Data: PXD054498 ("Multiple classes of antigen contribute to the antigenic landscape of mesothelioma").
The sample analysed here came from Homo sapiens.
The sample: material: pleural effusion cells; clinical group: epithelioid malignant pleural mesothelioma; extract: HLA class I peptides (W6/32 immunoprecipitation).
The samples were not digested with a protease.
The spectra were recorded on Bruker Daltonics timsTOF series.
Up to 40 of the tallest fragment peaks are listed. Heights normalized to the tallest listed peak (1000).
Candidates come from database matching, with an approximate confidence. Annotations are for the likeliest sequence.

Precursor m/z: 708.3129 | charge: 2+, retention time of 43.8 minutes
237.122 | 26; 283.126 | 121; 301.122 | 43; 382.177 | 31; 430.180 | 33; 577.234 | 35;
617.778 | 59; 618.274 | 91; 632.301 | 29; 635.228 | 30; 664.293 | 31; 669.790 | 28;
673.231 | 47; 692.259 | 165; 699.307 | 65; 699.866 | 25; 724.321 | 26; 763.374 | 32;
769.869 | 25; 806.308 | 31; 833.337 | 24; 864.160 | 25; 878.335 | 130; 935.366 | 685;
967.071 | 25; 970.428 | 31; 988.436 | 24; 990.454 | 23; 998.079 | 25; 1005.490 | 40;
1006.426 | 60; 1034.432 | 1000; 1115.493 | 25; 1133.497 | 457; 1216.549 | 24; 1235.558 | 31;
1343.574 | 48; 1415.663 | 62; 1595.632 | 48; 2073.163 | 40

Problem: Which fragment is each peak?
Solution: y2 (283.126), b2 (301.122), b3-18 (430.180), b4 (577.234), b10(2+) (617.778), b5 (692.259), prec-18(2+) (699.307), b6 (878.335), b7 (935.366), a8 (1006.426), b8 (1034.432), y9 (1115.493), b9 (1133.497), b10-18 (1216.549)

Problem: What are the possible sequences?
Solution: HYFEDWGVVTY
Certainty: confident

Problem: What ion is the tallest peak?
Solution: The ion at m/z 1034.432 is b8, corresponding to the first 8 residues (HYFEDWGV), charge 1+.

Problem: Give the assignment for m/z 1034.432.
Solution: You are looking at b8 at m/z 1034.432, which corresponds to the first 8 residues (HYFEDWGV), charge 1+.